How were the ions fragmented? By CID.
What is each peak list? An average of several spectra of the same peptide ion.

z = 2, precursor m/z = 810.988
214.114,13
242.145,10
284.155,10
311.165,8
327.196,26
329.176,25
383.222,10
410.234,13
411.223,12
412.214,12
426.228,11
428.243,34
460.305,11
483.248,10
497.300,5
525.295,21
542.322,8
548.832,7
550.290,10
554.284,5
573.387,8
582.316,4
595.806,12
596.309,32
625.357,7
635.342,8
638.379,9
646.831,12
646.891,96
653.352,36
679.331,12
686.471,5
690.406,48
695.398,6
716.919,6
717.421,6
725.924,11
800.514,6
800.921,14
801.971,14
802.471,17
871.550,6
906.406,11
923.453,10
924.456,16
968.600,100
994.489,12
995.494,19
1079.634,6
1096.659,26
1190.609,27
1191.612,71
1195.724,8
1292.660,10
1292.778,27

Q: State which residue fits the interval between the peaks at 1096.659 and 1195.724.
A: That is a gap of 99.065, so it matches valine (V) (residue mass 99.068).

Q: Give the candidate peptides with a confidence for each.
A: AVASPVQPANLLTVLK - confident

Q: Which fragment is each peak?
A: {"y4": 460.305, "y5 +L": 573.387, "y6 +L": 686.471, "y7 +N": 800.514, "y8 +A": 871.550, "y9 +P": 968.600, "y10 +Q": 1096.659, "y10^2": 548.832, "y11 +V": 1195.724, "y12 +P": 1292.778, "y12^2": 646.891, "y13^2 +S": 690.406, "y14^2 +A": 725.924, "b3 +AVA": 242.145, "b4 +S": 329.176, "b5 +P": 426.228, "b6 +V": 525.295, "b7 +Q": 653.352, "y10-NH3": 1079.634, "y12-NH3^2": 638.379, "y14-H2O^2": 716.919, "b4-H2O": 311.165, "b7-H2O": 635.342, "a6": 497.300, "a7": 625.357, "precursor-H2O^2": 801.971, "precursor-NH3^2": 802.471, "int SPV": 284.155, "int SPVQ": 412.214, "y14-H2O^2 isotope": 717.421}